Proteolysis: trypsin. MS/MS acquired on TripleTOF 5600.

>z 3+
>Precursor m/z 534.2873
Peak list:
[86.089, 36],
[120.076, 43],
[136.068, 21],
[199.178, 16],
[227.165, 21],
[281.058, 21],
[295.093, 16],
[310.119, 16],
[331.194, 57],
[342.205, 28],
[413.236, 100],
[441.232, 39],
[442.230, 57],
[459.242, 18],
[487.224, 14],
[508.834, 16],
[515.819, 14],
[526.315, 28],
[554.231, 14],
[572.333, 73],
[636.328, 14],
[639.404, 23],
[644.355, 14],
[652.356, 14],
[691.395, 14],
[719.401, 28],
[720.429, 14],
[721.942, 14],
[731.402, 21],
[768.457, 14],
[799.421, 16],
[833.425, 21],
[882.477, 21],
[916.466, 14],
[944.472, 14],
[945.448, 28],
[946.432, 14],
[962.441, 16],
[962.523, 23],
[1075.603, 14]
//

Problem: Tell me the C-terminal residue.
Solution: K, lysine.

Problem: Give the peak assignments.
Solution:
* 331.194 = y_3
* 572.333 = y_5
* 719.401 = y_6
* 342.205 = b_3
* 413.236 = b_4
* 526.315 = b_5
* 639.404 = b_6
* 768.457 = b_7
* 882.477 = b_8
* 442.230 = y_4-NH3
* 944.472 = y_8-H2O
* 945.448 = y_8-NH3
* 199.178 = a_2

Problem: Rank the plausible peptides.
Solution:
1. LIDALIENFLQPSK (probable)

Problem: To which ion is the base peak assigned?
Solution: Ion b_4 is the peak at m/z 413.236: the first 4 residues (LIDA), charge 1+.

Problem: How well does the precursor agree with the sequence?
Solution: That is an error of -29.4 ppm, since the calculated m/z is 534.3030.

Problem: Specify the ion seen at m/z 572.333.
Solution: m/z 572.333 is identified as y_5, representing the last 5 residues (LQPSK), charge 1+.

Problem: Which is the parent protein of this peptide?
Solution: Glucose 1,6-bisphosphate synthase (PGM2L1, Q6PCE3), residues 601 to 614.